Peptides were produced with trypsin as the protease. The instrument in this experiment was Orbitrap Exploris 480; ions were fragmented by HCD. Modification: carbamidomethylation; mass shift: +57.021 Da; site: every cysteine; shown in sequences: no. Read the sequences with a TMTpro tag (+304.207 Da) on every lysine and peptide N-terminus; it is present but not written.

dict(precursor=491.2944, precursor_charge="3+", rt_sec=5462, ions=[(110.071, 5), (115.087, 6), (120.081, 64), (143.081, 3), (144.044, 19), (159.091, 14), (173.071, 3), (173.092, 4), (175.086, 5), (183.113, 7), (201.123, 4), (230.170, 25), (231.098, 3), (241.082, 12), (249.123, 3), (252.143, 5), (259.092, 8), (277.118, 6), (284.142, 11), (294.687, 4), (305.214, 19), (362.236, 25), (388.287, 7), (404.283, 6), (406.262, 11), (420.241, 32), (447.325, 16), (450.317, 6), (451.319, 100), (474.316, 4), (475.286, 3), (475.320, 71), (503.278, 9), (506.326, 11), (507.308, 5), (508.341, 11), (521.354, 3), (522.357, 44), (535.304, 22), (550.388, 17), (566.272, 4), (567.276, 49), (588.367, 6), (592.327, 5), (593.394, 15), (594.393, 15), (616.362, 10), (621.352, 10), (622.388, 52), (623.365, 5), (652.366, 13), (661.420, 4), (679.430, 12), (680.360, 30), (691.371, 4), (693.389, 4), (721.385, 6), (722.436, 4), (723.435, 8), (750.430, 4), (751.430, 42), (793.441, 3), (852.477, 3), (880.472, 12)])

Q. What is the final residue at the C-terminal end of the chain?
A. K, that is, lysine.

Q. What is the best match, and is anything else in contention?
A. DM(ox)LLEVK
Reliability: 0.99

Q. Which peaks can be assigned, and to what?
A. {"451.32": "y1", "550.39": "y2", "679.43": "y3", "420.24": "b1", "567.28": "b2", "680.36": "b3", "793.44": "b4", "661.42": "y3-18", "503.28": "b2-64", "616.36": "b3-64", "652.37": "a3", "305.21": "tag ion"}